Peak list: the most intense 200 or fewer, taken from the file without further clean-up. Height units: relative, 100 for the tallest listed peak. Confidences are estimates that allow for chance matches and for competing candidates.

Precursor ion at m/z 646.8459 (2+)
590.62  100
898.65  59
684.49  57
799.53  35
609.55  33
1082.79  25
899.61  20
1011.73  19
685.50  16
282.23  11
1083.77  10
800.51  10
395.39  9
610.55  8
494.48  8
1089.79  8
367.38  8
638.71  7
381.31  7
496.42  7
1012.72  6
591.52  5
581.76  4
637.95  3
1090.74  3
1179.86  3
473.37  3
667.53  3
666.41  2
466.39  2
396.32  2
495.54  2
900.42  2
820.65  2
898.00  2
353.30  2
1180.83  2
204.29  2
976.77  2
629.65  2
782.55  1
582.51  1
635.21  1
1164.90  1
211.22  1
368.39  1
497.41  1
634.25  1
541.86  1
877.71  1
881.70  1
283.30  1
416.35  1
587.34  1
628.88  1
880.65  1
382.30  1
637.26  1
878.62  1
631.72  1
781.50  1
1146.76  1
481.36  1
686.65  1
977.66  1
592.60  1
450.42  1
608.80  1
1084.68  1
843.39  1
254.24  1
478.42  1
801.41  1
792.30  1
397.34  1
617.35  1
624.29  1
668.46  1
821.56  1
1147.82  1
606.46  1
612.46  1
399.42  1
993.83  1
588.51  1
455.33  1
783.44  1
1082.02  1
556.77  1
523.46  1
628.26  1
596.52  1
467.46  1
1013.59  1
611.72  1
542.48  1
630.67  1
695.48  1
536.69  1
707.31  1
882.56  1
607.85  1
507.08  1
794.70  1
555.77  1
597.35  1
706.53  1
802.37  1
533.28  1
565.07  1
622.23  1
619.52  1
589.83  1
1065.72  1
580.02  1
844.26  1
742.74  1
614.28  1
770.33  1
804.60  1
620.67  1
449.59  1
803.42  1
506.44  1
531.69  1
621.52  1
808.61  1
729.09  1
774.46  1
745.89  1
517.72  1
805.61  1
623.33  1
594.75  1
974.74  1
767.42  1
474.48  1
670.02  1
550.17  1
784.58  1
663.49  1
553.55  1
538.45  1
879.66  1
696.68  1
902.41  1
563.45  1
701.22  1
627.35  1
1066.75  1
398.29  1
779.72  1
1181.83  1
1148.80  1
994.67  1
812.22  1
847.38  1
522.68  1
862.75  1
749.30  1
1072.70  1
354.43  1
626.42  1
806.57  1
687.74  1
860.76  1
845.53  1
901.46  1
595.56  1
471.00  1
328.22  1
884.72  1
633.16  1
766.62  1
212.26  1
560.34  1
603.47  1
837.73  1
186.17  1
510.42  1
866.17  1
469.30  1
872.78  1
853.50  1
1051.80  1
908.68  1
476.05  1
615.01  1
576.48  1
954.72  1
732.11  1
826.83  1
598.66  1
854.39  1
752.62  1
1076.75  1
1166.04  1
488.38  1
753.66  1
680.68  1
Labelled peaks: 590.62: y12 2+ | 898.65: y9 | 684.49: y7 | 799.53: y8 | 609.55: b6 | 1082.79: y11 | 899.61: y9 isotope | 1011.73: y10 | 685.50: y7 isotope | 282.23: b3 | 1083.77: y11 isotope | 800.51: y8 isotope | 395.39: b4 | 610.55: b6 isotope | 494.48: b5 | 1089.79: b11 | 367.38: a4 | 1012.72: y10 isotope | 637.95: parent-H2O 2+ | 1090.74: b11 isotope | 1179.86: y12 | 473.37: y5 | 667.53: y7-NH3 | 666.41: y7-H2O | 466.39: a5 | 396.32: b4 isotope | 495.54: b5 isotope | 1180.83: y12 isotope | 668.46: y7-NH3 isotope | 474.48: y5 isotope
ID: IPAIVDPNGPDGK, very high
PTMs: none
Calculated monoisotopic mass: 1291.6772 Da
Intensity explained: 79%
Backbone bonds with an ion: 8 of 12
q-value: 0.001
Stretches of unproven order: P7-N8, G9-D11, G12-K13

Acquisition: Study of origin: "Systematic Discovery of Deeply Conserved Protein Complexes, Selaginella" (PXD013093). The material is from Selaginella moellendorffii. Sample conditions: run type: fraction series; material: green tissue; extract: native protein extract, size exclusion chromatography; fraction: SEC fraction 26. The digestion used trypsin. Spectra were acquired on Orbitrap Fusion Lumos. Fragments were measured at unit resolution, so match them within 0.5 m/z.